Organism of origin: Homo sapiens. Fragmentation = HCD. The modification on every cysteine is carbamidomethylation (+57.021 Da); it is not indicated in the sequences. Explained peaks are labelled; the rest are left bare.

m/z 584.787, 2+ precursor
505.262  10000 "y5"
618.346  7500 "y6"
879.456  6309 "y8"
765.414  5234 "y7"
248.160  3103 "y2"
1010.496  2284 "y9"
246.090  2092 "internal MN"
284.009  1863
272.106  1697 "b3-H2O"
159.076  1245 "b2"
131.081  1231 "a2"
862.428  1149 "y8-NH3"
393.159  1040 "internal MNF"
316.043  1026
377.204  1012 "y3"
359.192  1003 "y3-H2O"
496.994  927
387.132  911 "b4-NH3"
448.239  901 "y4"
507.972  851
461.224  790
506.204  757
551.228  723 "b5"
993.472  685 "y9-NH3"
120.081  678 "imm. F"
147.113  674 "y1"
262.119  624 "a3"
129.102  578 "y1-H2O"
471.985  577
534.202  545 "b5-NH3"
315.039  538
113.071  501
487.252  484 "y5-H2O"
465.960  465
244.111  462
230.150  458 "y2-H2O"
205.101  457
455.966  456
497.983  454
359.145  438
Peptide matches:
1. GTMNFLGAETK: very strong
PTMs: none; Elemental formula: C50H81N13O17S; Intensity explained: 83%; Source protein: Zinc finger protein 35 (ZNF35, P13682); Measured neutral mass: 1167.559 Da